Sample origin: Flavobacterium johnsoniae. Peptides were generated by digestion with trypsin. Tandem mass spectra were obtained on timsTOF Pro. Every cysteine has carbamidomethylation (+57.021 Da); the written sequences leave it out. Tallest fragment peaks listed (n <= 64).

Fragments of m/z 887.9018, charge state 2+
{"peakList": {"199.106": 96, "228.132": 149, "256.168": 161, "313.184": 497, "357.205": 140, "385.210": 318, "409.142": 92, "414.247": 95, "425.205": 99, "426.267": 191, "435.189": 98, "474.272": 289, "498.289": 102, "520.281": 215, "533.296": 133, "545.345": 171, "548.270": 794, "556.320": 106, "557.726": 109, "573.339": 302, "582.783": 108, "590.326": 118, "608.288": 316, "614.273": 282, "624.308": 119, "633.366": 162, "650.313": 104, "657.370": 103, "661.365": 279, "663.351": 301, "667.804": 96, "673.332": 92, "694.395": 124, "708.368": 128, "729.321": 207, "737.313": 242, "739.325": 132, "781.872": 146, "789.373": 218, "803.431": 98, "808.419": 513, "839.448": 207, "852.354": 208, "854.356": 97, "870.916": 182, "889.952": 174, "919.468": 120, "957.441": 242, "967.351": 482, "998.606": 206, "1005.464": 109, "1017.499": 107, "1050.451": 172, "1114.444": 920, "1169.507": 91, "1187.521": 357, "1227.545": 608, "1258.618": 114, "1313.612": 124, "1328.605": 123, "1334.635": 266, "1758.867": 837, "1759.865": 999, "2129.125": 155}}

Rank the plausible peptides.
ALAEYLFDDENAM(ox)TR
Reliability: 99%
Other candidates: none in contention

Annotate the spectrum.
608.288 (y5) | 737.313 (y6) | 852.354 (y7) | 1114.444 (y9) | 557.726 (y9^2+) | 1227.545 (y10) | 614.273 (y10^2+) | 256.168 (b3) | 385.210 (b4) | 548.270 (b5) | 661.365 (b6) | 808.419 (b7) | 673.332 (y6-CH4SO) | 1050.451 (y9-CH4SO) | 520.281 (a5) | 633.366 (a6)

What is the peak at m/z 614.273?
mz=614.273; ion=y10^2+; description=the last 10 residues (LFDDENAMTR), charge 2+